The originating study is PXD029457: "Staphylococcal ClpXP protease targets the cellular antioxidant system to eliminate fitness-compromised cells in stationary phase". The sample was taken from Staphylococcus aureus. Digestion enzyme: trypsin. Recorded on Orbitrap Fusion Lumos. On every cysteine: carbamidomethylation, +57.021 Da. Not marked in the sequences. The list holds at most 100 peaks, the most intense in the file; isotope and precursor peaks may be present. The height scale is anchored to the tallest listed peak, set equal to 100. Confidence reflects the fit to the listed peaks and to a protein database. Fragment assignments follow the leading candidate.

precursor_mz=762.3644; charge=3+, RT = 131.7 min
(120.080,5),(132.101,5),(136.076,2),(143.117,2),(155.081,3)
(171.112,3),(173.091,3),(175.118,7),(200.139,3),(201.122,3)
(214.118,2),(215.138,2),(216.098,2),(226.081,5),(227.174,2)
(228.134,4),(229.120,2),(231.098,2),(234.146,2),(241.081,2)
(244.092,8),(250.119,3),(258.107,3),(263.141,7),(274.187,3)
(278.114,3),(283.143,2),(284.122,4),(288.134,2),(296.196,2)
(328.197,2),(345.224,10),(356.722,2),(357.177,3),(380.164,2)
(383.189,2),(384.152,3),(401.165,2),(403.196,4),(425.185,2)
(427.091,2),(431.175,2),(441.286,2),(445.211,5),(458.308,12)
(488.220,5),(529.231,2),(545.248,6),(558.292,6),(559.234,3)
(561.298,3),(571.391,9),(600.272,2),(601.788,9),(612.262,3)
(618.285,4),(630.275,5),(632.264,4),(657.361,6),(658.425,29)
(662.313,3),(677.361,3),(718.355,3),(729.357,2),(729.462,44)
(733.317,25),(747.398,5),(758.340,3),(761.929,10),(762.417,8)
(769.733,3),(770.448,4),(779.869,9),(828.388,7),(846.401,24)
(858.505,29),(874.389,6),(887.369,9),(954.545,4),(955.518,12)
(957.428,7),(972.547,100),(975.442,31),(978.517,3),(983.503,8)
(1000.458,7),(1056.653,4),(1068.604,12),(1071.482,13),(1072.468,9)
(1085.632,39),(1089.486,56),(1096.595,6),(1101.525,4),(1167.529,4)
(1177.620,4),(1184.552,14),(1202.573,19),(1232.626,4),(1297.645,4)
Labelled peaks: 132.101 [y1+ +L] | 263.141 [y2+ +M] | 173.091 [b2+ +AT] | 431.175 [b4+ +EE] | 559.234 [b5+ +Q] | 630.275 [b6+ +A] | 887.369 [b8+ +QE] | 1000.458 [b9+ +L] | 403.196 [y4-H2O+] | 155.081 [b2-H2O+] | 284.122 [b3-H2O+] | 612.262 [b6-H2O+] | 120.080 [F immonium] | 136.076 [Y immonium]
Best candidate: ATEEQAQELLNNVNYFGTML (prob. 90%)
Chemical formula: C99H153N25O35S | Monoisotopic mass: 2284.0682 Da | Error: +1.4 ppm | Explained intensity: 8% | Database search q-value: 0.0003 | Protein match: Phosphate acetyltransferase (pta, P65862) | Residues: 93-112 | Precursor neutral mass: 2284.071 Da | Termini: one end was not made by the enzyme